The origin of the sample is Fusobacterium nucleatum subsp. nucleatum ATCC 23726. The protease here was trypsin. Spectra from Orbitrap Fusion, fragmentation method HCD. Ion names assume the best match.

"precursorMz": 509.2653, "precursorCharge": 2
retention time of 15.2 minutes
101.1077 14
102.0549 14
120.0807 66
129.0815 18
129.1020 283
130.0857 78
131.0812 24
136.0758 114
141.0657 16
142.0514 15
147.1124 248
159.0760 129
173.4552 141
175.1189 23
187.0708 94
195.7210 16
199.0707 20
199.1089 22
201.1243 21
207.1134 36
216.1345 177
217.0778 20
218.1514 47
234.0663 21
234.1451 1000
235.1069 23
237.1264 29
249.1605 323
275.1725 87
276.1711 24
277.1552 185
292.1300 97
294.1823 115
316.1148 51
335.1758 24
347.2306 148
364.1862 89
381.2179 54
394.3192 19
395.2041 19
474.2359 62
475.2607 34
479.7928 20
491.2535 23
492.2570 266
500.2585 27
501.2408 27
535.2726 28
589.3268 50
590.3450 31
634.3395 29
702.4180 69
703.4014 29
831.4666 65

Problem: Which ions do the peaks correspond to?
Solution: 129.1020 -> y1-H2O, 147.1124 -> y1, 159.0760 -> a2, 187.0708 -> b2, 130.0857 -> y1-NH3, 702.4180 -> y6, 831.4666 -> y7, 316.1148 -> b3, 589.3268 -> y5, 500.2585 -> precursor-H2O(2+), 101.1077 -> imm(K), 102.0549 -> imm(E)

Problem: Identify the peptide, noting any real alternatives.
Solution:
#1 DAEINEAKK (high)

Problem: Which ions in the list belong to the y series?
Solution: y1, y5, y6 and y7.